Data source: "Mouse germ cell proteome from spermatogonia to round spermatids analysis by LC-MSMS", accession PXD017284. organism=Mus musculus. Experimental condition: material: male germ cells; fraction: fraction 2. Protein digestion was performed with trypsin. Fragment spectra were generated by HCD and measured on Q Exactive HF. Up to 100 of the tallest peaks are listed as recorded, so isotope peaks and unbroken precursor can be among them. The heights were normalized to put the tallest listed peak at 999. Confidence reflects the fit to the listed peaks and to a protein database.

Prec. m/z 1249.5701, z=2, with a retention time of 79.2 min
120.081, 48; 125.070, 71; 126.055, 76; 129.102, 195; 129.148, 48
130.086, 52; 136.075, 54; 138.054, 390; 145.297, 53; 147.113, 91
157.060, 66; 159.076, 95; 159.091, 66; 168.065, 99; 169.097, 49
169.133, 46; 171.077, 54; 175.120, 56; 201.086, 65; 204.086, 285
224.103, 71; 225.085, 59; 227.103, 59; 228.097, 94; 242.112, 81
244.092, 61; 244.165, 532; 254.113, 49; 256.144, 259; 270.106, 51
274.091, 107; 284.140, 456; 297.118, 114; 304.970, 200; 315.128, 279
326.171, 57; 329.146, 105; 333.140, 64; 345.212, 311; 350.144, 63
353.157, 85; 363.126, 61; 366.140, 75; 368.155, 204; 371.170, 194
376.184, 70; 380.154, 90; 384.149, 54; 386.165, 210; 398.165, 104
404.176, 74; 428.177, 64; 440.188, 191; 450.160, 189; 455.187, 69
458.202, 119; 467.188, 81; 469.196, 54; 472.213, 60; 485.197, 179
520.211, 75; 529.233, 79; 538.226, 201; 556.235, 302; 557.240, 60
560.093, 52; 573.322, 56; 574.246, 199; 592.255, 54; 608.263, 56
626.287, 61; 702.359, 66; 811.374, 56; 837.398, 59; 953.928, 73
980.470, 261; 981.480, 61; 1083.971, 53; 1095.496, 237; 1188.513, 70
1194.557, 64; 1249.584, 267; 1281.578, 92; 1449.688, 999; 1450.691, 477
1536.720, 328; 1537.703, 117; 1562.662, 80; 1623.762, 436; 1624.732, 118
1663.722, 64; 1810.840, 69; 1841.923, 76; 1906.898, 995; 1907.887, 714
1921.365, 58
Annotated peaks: 120.081 = F immonium | 129.102 = y1-H2O | 130.086 = y1-NH3 | 147.113 = y1 | 159.076 = b2 | 159.091 = W immonium | 169.097 = internal PA | 228.097 = b3-H2O | 244.165 = y2 | 256.144 = internal PW-CO | 284.140 = internal PW | 315.128 = b4-H2O | 333.140 = b4 | 345.212 = y3 | 353.157 = internal PWS-H2O | 371.170 = internal PWS | 376.184 = a5 | 386.165 = b5-H2O | 404.176 = b5 | 458.202 = internal PWSS | 573.322 = y5 | 574.246 = b7-H2O | 592.255 = b7 | 626.287 = internal PWSSPA | 702.359 = y6 | 980.470 = y8 | 981.480 = y8 iso1 | 1095.496 = y9 | 1194.557 = y10 | 1449.688 = y13 | 1450.691 = y13 iso1 | 1536.720 = y14 | 1623.762 = y15 | 1906.898 = y17 | 1907.887 = y17 iso1
Sequence: ASSSASTPWSSPASVDFMEEVTPK (confidence 99%)
PTMs: none
Elemental formula: C108H164N26O40S
Theoretical neutral mass: 2497.1319 Da
Protein match: DNA (cytosine-5)-methyltransferase 3B (Dnmt3b, O88509)
Order not fixed by the main ion series: A1-S2, S6-T7, P8-W9, P12-S14, F17-M18, E20-V21